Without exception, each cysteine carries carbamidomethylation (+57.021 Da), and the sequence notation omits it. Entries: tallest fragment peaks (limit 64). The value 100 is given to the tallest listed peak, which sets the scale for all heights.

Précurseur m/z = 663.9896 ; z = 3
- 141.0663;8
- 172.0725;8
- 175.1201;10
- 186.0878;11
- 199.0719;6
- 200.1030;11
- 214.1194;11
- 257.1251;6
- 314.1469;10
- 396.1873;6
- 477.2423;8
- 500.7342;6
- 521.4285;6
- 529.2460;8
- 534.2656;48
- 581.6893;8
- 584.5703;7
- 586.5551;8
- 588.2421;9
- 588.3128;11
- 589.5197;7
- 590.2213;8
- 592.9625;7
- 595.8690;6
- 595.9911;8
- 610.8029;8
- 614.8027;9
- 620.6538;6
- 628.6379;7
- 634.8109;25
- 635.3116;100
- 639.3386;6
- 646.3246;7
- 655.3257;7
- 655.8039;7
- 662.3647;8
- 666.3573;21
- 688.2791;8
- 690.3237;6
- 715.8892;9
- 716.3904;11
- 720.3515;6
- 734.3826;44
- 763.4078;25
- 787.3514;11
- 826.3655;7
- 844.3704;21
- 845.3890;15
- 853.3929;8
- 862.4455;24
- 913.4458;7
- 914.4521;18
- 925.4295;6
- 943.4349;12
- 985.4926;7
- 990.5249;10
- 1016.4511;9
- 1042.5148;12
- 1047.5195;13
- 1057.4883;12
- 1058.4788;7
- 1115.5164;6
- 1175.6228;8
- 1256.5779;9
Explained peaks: 635.31 = y6, 534.27 = y5, 734.38 = y7, 862.45 = y8, 844.37 = b8, 1047.52 = y11, 943.43 = b9, 1057.49 = b11, 200.10 = int AQ, 214.12 = int GVG, 787.35 = b7, 186.09 = int GGA, 175.12 = y1, 314.15 = int GGAQ, 1256.58 = b13, 688.28 = b6, 477.24 = y4, 529.25 = b11^2+, 826.37 = b8-18, 500.73 = b10^2+, 925.43 = b9-18, 257.13 = int GAQ
Candidates, best first:
1. (ac)-KEDGSEVGVGGAQVTGSNTR (prob. 30%)
Neutral mass: 1988.947 Da

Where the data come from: Species in the dataset: Homo sapiens and Mus musculus. Recorded for this sample: material: cortex; genotype: wild type; treatment: immunoprecipitation with anti-CUL3; time: adult; extract: immunoprecipitate. The digest was prepared with trypsin. The fragmentation method was HCD, and the measurements were made on Q Exactive.